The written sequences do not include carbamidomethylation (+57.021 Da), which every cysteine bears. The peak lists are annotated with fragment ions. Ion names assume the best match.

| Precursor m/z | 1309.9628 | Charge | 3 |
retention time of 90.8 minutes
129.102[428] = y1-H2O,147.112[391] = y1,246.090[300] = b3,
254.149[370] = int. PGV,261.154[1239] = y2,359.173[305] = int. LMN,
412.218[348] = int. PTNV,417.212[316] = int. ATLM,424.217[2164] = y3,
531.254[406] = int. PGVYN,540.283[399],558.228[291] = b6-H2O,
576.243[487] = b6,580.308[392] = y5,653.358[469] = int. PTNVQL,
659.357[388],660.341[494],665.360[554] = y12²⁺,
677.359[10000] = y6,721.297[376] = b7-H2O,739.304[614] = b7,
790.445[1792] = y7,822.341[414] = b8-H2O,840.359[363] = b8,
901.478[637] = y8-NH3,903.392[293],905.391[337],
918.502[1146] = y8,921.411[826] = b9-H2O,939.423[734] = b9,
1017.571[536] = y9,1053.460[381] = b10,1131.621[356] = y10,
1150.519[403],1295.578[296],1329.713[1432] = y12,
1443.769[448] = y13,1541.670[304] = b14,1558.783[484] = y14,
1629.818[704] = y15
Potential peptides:
#1 MGGTTQYTVNNQM(ox)VNATLMNIADNPTNVQLPGVYNK (moderate)
#2 MGGTTQYTVNNQMVNATLM(ox)NIADNPTNVQLPGVYNK (very weak)
Too few site-determining ions to place the modification firmly.
Precursor neutral mass: 3926.867 Da

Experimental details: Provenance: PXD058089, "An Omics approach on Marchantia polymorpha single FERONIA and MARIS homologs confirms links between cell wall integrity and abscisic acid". The specimen is from Marchantia polymorpha. The study compares Marchantia polymorpha knock-down mutants of the FERONIA homolog (Mpfer-1) and the MARIS homolog (Mpmri-1) with wild-type Tak-1 and Tak-2 by transcriptomics and proteomics. It asks how these cell wall integrity components regulate defense and abscisic acid responses. Experimental condition: run type: fraction series; material: thallus with rhizoids; pooled conditions: Tak-1, Tak-2, Mpfer-1, Mpmri-1; extract: strong cation exchange fractionation; fraction: SCX fraction 7. Digestion of the proteins employed trypsin. Acquisition details: instrument Q Exactive Plus, fragmentation HCD.